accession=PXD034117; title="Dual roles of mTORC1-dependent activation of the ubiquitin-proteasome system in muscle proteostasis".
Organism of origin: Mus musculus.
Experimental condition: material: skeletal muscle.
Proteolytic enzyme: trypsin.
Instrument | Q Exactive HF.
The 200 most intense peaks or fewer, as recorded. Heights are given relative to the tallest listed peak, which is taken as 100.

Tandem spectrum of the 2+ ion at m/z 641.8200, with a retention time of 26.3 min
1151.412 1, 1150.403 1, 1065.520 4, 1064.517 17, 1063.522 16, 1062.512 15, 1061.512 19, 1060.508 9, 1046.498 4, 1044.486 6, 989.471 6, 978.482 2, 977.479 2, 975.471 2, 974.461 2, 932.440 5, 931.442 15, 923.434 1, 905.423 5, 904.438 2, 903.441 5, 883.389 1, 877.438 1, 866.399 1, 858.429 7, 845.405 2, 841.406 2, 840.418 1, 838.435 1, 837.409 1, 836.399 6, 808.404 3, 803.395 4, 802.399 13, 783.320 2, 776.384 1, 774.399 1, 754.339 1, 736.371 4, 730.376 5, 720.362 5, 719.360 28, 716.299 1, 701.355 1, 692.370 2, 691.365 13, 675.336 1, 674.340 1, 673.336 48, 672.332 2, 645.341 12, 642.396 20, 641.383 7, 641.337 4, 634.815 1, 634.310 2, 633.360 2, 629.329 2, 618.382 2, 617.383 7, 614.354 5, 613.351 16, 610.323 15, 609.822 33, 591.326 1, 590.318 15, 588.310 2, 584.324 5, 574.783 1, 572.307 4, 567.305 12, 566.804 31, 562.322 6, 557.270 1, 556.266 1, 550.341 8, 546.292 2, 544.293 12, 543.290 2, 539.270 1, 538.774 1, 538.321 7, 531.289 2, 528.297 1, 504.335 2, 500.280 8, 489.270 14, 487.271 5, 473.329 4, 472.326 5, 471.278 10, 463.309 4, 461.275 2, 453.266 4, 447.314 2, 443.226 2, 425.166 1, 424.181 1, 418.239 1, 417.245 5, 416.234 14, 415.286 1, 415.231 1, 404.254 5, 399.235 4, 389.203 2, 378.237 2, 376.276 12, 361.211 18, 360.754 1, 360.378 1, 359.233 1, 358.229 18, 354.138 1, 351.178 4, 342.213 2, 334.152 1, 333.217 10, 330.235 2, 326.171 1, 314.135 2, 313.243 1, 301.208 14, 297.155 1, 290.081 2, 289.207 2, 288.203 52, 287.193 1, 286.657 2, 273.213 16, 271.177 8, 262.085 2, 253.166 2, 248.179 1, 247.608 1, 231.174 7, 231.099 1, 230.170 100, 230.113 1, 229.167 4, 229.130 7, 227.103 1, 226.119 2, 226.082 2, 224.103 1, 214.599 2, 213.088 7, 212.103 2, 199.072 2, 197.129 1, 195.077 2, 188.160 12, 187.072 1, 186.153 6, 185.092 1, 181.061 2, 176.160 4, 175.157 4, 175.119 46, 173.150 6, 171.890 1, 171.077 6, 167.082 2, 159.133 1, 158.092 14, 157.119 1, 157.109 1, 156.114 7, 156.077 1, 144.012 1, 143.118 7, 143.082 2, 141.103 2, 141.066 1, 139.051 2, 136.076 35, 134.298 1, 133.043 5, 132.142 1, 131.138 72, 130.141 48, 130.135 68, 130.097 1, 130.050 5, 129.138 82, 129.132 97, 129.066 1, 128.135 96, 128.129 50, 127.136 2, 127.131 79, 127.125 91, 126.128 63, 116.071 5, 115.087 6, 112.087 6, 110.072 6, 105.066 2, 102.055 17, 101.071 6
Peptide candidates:
1. (tmt)-MQTEM(ox)ELR (prob. 99%)
Formula: C49[13C]4H92N13[15N]O18S2; Theoretical neutral mass: 1281.6260 Da; Matched intensity: 64%; Bond coverage: 7 of 7; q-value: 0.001; Species: Mus musculus; Order taken from the database: none
Peak identities: y1 at 175.119, y2 at 288.203, y3 at 417.245, b1 at 361.211, b2 at 489.270, b3 at 590.318, b4 at 719.360, b5 at 866.399, y1-H2O at 157.109, y1-NH3 at 158.092, y2-NH3 at 271.177, y3-H2O at 399.235, y4-CH4SO at 500.280, y5-CH4SO at 629.329, y6-CH4SO at 730.376, y7-CH4SO at 858.429, b3-H2O at 572.307, b4-H2O at 701.355, b5-CH4SO at 802.399, b6-CH4SO at 931.442, a1 at 333.217, a2 at 461.275, a3 at 562.322, a4 at 691.365, precursor-CH4SO^2+ at 609.822, imm. Q at 101.071, imm. E at 102.055, imm. R-NH3 at 112.087, cleaved tag at 230.170, reporter at 126.128, reporter at 127.125, reporter at 127.131, reporter at 127.136, reporter at 128.129, reporter at 128.135, reporter at 129.132, reporter at 129.138, reporter at 130.135, reporter at 130.141, reporter at 131.138, reporter isotope at 132.142, cleaved tag isotope at 231.174, y2 isotope at 289.207, b3 isotope at 591.326, precursor-CH4SO^2+ isotope at 610.323, a4 isotope at 692.370, b4 isotope at 720.362, b6-CH4SO isotope at 932.440